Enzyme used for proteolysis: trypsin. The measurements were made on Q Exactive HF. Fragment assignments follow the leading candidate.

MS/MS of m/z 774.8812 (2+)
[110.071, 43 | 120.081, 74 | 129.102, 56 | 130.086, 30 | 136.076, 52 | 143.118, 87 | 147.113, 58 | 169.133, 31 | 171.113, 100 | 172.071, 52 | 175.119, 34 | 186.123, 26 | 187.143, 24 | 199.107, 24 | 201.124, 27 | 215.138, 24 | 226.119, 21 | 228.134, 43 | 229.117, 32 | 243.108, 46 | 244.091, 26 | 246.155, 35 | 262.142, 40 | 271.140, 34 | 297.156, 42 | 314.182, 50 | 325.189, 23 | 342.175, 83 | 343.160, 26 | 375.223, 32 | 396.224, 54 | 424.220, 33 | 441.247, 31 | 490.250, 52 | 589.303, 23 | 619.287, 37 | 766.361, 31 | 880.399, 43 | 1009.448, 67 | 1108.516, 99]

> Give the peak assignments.
y1 +K = 147.113, y2 +D = 262.142, y3 +I = 375.223, y4 +D = 490.250, y5 +E = 619.287, y6 +F = 766.361, y7 +N = 880.399, y8 +E = 1009.448, y9 +V = 1108.516, b2 +VA = 171.113, b3 +G = 228.134, b4 +N = 342.175, b5 +V = 441.247, y1-H2O = 129.102, y1-NH3 = 130.086, b5-NH3 = 424.220, a2 = 143.118, a4 = 314.182, internal GN = 172.071, internal VE-CO = 201.124, internal VE = 229.117, internal AGN = 243.108, internal EN = 244.091, internal GNV = 271.140, internal VEN = 343.160, imm(F) = 120.081

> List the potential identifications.
VAGNVVENFEDIDK
Confidence: 99%

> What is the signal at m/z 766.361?
Peak m/z 766.361 -> y6: the last 6 residues (FEDIDK), charge 1+.

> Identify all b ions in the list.
b2, b3, b4 and b5.

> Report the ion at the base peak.
At m/z 171.113 the ion is b2, which denotes the first 2 residues (VA), charge 1+.